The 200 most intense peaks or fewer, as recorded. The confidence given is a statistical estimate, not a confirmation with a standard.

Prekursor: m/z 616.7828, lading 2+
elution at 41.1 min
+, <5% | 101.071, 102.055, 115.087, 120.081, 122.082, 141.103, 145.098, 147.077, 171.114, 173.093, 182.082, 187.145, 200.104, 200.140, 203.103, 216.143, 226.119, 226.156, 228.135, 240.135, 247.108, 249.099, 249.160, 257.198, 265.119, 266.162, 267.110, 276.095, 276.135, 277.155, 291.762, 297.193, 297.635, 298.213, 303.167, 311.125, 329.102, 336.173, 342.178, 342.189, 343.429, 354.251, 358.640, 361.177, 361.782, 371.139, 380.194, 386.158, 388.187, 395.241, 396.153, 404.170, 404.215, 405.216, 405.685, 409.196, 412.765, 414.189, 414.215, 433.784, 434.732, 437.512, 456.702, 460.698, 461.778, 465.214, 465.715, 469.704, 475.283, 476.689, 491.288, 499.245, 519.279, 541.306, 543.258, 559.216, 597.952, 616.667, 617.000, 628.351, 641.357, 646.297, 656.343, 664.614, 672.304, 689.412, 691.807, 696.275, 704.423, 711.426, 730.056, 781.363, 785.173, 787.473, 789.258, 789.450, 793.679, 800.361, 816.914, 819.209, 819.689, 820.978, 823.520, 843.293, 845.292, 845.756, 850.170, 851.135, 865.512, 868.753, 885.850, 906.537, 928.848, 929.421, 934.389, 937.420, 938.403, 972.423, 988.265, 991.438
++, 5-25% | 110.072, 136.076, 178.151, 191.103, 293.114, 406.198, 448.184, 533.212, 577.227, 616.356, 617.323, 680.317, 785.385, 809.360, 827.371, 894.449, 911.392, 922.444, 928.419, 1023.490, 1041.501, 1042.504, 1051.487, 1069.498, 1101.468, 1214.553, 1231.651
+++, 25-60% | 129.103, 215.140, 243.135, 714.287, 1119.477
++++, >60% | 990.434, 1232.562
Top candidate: LEYIHEHEY, 0.99
Molecular formula: C57H77N13O18
Theoretical neutral mass: 1231.5510 Da
Precursor mass error: +0.1 ppm
Intensity explained: 65%
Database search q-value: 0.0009
Neutral mass: 1231.551 Da
Residues the ladder does not order: none
Peak labels:
y1 +Y	182.082
y2 +E	311.125
y3 +H	448.184
y4 +E	577.227
y5 +H	714.287
y6 +I	827.371
y6++	414.189
y7 +Y	990.434
y8 +E	1119.477
b2 +LE	243.135
b3 +Y	406.198
b4 +I	519.279
b5 +H	656.343
b6 +E	785.385
b7 +H	922.444
b8 +E	1051.487
y2-H2O	293.114
y4-H2O	559.216
y5-H2O	696.275
y6-H2O	809.360
y7-H2O	972.423
y8-H2O	1101.468
b3-H2O	388.187
a2	215.140
a4	491.288
a5	628.351
a7	894.449
a8	1023.490
precursor	1232.562
int HE-H2O	249.099
int YI-CO	249.160
int HE	267.110
int YI	277.155
int IHE	380.194
int HEH-H2O	386.158
int EHE	396.153
int HEH	404.170
int YIH	414.215
int HEHE	533.212
int EYIH	543.258
imm(E)	102.055
imm(H)	110.072
imm(Y)	136.076
a2 13C	216.143
y7 13C	991.438

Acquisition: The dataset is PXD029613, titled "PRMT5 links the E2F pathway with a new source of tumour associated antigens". The origin of the sample is Homo sapiens. Immunopeptidomics of HLA class I peptides from HCT116 colon cancer cells treated with the PRMT5 inhibitor T1-44 or DMSO vehicle. The aim is to find retained-intron-derived peptides presented on MHC class I after PRMT5 inhibition. Sample conditions: strain: HCT116; material: colon cancer cells. Proteolytic digestion was not part of the sample preparation. Instrument for these spectra: Orbitrap Fusion Lumos.